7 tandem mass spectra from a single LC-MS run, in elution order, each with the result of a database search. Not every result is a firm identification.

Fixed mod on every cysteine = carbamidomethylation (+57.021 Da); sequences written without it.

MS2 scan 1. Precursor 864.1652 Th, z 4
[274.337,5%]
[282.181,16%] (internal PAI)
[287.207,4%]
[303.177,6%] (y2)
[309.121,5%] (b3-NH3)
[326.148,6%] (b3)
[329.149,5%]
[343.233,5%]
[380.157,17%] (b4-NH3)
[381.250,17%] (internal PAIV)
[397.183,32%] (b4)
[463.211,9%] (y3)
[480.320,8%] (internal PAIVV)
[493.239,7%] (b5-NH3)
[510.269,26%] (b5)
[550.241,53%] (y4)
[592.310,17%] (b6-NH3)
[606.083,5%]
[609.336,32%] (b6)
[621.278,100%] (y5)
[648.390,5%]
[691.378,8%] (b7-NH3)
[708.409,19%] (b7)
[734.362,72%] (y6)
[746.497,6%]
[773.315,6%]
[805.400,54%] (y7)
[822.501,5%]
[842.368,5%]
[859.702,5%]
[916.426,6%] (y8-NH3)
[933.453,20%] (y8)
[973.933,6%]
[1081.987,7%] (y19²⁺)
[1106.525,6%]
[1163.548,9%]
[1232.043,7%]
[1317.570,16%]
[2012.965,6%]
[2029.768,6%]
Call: NNPAIVVIGNNGQINYDHQN[Deamidated]DGATQALASCQR (very low, 20%); NNPAIVVIGNN[Deamidated]GQINYDHQNDGATQALASCQR (very low, 15%); NNPAIVVIGNNGQIN[Deamidated]YDHQNDGATQALASCQR (very low, 15%); NNPAIVVIGNNGQINYDHQNDGATQ[Deamidated]ALASCQR (very low, 10%); other (low, 40%)
Same sequence; the site is what is uncertain.

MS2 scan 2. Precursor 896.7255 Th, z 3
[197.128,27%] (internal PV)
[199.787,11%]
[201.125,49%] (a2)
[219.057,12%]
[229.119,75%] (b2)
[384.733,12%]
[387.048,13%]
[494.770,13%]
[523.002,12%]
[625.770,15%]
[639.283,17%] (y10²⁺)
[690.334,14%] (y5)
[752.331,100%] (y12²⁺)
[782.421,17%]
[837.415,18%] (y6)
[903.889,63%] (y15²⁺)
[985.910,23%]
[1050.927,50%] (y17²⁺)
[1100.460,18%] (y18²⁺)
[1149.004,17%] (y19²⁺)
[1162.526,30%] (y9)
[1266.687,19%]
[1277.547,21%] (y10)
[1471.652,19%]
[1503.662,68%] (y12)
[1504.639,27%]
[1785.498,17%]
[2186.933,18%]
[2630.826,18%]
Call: VEYPVMYSTDPEN[Deamidated]GHMFNCIQR (fairly high, 90%)

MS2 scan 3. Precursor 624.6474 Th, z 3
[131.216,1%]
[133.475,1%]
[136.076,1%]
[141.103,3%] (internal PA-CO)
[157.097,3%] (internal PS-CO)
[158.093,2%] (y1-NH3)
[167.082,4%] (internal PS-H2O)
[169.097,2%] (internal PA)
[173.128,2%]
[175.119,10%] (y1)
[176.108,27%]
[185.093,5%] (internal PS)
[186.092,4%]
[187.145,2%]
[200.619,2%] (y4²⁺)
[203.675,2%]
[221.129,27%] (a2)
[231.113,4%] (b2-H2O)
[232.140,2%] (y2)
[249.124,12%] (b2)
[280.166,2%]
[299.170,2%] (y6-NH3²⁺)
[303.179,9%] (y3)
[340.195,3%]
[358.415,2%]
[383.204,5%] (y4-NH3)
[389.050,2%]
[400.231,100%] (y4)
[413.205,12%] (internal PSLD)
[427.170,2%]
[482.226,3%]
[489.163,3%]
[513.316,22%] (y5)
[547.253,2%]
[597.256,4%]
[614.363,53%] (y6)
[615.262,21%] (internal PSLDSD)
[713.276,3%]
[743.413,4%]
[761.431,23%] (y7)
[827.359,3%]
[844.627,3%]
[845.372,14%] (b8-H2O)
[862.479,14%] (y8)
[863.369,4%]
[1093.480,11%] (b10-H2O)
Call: FTPSLDSDFTFTLPAGR (high, 99%)

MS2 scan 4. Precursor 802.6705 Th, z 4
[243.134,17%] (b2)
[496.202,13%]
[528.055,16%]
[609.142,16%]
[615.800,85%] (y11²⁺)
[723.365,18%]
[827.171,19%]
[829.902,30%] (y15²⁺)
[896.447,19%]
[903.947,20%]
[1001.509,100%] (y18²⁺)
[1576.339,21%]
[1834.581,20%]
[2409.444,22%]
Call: LEAEPDLPLVQPVFITVDPERDDVAAMAR via the M+1 peak (low, 60%); other (low, 40%)

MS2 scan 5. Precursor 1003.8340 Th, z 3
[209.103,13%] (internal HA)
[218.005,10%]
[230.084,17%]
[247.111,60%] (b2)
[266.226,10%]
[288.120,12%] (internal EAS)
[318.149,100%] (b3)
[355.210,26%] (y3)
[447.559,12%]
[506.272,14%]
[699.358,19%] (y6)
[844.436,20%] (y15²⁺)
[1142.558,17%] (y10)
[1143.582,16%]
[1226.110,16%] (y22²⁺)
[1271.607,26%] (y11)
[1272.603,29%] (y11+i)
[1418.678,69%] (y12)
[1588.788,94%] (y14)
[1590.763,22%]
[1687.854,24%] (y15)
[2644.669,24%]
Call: VM[Oxidation]ALQEASEAYLVGLFEDTNLCAIHAK (fairly high, 90%)

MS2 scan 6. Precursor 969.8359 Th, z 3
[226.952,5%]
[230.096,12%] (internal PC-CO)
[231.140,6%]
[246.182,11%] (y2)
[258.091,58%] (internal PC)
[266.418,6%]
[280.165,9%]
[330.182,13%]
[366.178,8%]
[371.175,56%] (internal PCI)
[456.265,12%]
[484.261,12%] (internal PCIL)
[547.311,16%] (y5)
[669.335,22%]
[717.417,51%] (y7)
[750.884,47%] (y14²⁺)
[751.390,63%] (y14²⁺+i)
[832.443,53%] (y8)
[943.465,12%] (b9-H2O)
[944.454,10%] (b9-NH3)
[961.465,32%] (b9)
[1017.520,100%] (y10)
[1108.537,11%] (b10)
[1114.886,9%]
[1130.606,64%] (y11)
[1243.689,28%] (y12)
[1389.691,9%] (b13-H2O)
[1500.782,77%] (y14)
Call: GLYGINEDVFLSVPCILGQN[Deamidated]GISDVVK (fairly high, 90%)

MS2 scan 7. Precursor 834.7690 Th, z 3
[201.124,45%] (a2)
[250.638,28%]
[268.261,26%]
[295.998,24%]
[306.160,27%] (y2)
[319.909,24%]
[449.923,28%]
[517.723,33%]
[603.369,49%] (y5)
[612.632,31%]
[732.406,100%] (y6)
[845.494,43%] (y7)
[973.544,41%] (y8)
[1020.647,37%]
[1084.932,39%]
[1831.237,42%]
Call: DIVGNLTELESEDIQIEALLMR via the M+1 peak (low, 60%); other (low, 40%)

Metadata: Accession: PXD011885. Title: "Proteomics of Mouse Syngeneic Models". The analysed material came from Mus musculus. The sample: strain: RENCA; tumor type: renal cancer; extract: membrane-enriched fraction. The protease used was trypsin. Instrument and fragmentation method: Q Exactive, HCD.